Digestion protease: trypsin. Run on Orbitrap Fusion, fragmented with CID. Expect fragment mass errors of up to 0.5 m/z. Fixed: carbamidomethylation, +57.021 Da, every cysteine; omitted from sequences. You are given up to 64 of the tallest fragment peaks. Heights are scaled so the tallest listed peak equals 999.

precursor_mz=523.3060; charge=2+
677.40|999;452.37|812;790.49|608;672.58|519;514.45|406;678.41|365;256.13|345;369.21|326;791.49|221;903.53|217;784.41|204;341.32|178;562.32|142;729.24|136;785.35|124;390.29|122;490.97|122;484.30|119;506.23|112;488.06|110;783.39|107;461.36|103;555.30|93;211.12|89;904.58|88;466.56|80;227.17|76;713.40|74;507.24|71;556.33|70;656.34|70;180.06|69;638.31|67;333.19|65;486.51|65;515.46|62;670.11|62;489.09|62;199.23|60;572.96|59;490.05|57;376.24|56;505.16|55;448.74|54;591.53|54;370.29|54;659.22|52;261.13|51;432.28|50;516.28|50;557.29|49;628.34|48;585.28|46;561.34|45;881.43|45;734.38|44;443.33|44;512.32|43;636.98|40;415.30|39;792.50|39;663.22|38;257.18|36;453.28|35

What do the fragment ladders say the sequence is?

The neutral mass of the precursor (m/z 523.3060, 2+) is 1044.597 Da.

For the y series, read from the C-terminus and start from water plus a proton (19.018):
y? 333.19: +314.17 = a gap that could be K/Q + W
y? 390.29: +57.10 = G
y? 461.36: +71.07 = A
y? 562.32: +100.96 = T
y? 677.40: +115.08 = D
y? 790.49: +113.09 = L/I
y? 903.53: +113.04 = L/I
From: last y ion; to: whole peptide (MH+); difference: 142.07 = possibly A + A

For the b series, read from the N-terminus and start from a proton (1.007):
b? 256.13: +255.12 = a gap that could be R + V
b? 369.21: +113.08 = L/I
b? 484.30: +115.09 = D
b? 585.28: +100.98 = T
b? 656.34: +71.06 = A
b? 713.40: +57.06 = G
From the final b ion to the whole peptide (MH+ minus water): 314.19 = a gap that could be K/Q + W

Together the steps give <gap 142.07>LLDTAG<gap 314.17>, with each open stretch written as its mass. Each L may be isoleucine.

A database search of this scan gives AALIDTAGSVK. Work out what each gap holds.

142.07 = AA (calculated 142.074)
314.17 = SVK (calculated 314.195)
Its calculated mass is 1044.582 Da, and the precursor gives 1044.597.

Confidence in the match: very strong, 99%
Peak assignments:
  677.40 y7
  452.37 y9^2+
  790.49 y8
  514.45 parent-H2O^2+
  678.41 y7 isotope
  256.13 b3
  369.21 b4
  791.49 y8 isotope
  903.53 y9
  341.32 a4
  562.32 y6
  390.29 y4
  484.30 b5
  488.06 y10^2+
  461.36 y5
  904.58 y9 isotope
  713.40 b8
  656.34 b7
  638.31 b7-H2O
  333.19 y3
  370.29 b4 isotope
  628.34 a7
  585.28 b6
  881.43 b10-H2O
  443.33 y5-H2O